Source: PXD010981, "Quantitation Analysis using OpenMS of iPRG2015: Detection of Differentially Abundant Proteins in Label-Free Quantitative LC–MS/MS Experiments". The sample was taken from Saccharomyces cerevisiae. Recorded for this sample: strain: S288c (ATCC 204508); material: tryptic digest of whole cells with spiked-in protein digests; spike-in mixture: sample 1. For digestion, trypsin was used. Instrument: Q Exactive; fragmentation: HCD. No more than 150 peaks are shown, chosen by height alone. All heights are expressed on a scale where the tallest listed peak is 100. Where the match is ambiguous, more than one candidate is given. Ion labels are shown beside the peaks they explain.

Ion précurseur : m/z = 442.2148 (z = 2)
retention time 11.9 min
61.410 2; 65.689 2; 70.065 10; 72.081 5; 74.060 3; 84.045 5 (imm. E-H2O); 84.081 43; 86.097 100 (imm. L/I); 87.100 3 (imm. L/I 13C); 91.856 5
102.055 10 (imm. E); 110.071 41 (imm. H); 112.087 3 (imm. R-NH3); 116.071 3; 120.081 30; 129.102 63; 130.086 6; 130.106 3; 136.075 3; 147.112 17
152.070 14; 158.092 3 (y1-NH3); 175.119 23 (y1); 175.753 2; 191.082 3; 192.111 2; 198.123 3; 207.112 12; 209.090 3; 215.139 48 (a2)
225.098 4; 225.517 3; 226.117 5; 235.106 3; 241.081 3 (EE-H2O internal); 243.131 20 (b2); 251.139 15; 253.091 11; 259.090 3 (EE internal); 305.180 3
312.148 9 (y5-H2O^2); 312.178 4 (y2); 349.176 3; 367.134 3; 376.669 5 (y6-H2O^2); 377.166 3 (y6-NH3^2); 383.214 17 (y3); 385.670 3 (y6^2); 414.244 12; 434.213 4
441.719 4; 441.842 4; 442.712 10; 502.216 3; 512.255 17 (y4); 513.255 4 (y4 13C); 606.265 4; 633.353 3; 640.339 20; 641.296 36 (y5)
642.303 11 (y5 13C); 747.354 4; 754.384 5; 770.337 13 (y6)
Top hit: LEEEAHR, probability 99%
Chemical formula: C36H58N12O14
Error: -5.1 ppm
Backbone bonds with an ion: 6 of 6
Protein's organism: Saccharomyces cerevisiae
Residues whose order the peaks leave open: none